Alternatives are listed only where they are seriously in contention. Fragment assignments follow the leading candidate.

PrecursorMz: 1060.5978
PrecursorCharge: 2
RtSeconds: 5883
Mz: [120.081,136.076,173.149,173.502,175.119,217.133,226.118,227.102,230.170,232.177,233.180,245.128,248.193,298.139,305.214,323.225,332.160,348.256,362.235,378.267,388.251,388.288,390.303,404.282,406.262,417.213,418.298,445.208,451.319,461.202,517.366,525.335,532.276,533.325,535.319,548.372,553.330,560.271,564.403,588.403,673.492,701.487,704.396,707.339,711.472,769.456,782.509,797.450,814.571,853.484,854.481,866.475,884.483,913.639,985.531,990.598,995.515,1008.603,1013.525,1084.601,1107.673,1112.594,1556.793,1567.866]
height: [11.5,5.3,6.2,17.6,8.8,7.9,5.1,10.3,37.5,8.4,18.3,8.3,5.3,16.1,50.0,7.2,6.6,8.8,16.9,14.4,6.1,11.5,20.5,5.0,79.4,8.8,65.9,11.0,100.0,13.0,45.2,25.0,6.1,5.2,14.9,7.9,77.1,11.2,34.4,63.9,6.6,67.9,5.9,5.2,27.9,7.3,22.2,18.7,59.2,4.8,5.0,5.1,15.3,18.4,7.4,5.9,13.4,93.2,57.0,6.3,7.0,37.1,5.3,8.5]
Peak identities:
451.319	y1
564.403	y2
711.472	y3
782.509	y4
1008.603	y6
1107.673	y7
1567.866	y11
406.262	b1
553.330	b2
797.450	b4
884.483	b5
1013.525	b6
1112.594	b7
1556.793	b11
990.598	y6-H2O
535.319	b2-H2O
866.475	b5-H2O
995.515	b6-H2O
378.267	a1
525.335	a2
769.456	a4
985.531	a6
1084.601	a7
217.133	internal FP-CO
227.102	internal PE
245.128	internal FP
298.139	internal PEA
332.160	internal PFS
445.208	internal PEAF
461.202	internal PFSE
560.271	internal PFSEV
120.081	imm F
305.214	tag ion
Rank 1: (+304.21)-TFPFSEVPEAFLK(+304.21)
ID confidence: 99%
PTMs: a TMTpro tag on the N-terminus and a TMTpro tag on K13
Calculated mass: 2119.1851 Da
Matched intensity: 59%
Backbone bonds with an ion: 10 of 12
Protein match: Reticulon 4 interacting protein 1 (Rtn4ip1, A0ABK0L383)
Neutral mass: 2119.181 Da
Order not shown by the fragments: P3-F4, P8-E9

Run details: The sample derives from Rattus norvegicus. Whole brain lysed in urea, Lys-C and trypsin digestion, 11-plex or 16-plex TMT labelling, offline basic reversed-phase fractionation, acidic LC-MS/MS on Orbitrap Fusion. Experimental condition: material: whole brain. Proteins were cut into peptides with trypsin. For these measurements the instrument was Orbitrap Fusion and fragmentation was done by HCD.